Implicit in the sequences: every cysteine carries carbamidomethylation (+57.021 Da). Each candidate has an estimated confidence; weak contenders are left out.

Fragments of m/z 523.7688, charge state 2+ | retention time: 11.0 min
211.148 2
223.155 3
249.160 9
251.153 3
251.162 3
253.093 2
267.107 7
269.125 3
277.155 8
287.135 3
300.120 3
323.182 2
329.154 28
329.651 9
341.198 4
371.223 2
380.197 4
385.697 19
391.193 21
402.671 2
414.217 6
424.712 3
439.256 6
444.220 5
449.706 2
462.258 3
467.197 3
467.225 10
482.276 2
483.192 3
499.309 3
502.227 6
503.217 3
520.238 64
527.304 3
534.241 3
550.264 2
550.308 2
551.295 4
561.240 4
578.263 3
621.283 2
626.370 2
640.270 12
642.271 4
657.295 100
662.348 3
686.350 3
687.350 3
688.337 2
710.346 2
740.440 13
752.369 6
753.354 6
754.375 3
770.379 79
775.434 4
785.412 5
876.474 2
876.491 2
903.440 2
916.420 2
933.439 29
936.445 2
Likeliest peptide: LYLHESER
Match confidence: tentative, 50%
Other possibilities: IYLHESER (tentative, 50%)
The I/L forms fit the peaks equally well.
Observed mass: 1045.523 Da
Matched peaks (top candidate):
223.155	LH-CO internal
249.160	a2
251.153	LH internal
267.107	HE internal
277.155	b2
287.135	y2-NH3
329.154	y5^2
385.697	y6^2
391.193	y3
414.217	YLH internal
467.225	y7^2
502.227	y4-H2O
520.238	y4
527.304	b4
640.270	y5-NH3
657.295	y5
752.369	y6-H2O
753.354	y6-NH3
770.379	y6
916.420	y7-NH3
933.439	y7

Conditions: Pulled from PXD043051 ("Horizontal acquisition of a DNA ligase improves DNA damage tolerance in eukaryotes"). The sample is from Adineta vaga. The protease used was trypsin. Analysis was carried out on timsTOF Pro.